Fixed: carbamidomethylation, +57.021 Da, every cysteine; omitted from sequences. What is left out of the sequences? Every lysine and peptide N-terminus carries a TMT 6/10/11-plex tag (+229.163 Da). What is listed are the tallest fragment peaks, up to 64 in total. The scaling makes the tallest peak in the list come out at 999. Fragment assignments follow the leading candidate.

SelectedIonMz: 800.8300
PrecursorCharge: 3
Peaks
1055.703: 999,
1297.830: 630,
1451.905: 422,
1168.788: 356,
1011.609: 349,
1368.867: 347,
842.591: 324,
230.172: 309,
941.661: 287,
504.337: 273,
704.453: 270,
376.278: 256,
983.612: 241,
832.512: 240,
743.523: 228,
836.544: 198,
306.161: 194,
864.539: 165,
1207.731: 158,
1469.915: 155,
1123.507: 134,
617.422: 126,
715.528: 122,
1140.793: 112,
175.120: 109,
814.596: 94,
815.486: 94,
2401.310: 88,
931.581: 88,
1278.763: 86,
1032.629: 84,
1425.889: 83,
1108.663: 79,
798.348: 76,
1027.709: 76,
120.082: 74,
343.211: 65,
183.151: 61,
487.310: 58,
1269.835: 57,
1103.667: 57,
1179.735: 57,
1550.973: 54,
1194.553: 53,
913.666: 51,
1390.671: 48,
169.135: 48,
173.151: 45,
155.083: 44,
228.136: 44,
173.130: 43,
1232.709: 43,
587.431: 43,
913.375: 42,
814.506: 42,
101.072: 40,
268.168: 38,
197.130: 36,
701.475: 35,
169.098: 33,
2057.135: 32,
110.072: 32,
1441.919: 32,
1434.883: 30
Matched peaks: 376.278 y1 +K, 504.337 y2 +Q, 617.422 y3 +I, 704.453 y4 +S, 832.512 y5 +Q, 931.581 y6 +V, 1032.629 y7 +T, 1103.667 y8 +A, 1232.709 y9 +E, 587.431 b1 +K, 743.523 b3 +GV, 842.591 b4 +V, 941.661 b5 +V, 1055.703 b6 +N, 1168.788 b7 +I, 1297.830 b8 +E, 1368.867 b9 +A, 1469.915 b10 +T, 487.310 y2-NH3, 814.506 y5-H2O, 815.486 y5-NH3, 1451.905 b10-H2O, 1550.973 b11-H2O, 715.528 a3, 814.596 a4, 913.666 a5, 1027.709 a6, 1140.793 a7, 1269.835 a8, 1441.919 a10, 228.136 int(NI), 101.072 Q immonium, 230.172 whole tag
Proposed sequence: KGVVVNIEATVQSIQK
Reliability: very high, 99%
Chemical formula: C99[13C]12H193N24[15N]3O30 | Error: -1.6 ppm | Cleavages seen: 14 of 15 | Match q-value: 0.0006 | Protein match: Cell division protein FtsA (ftsA, Q0K6M8) | Position in protein: 47-62 | Residues the ladder does not order: G2-V3

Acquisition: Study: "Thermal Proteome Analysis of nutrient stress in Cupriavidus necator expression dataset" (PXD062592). Taxon: Cupriavidus necator H16. Recorded for this sample: strain: H16; material: cells. Protein cleavage by trypsin. Spectra were acquired on Q Exactive. The software merged each recognised isotope cluster into one peak at charge 1.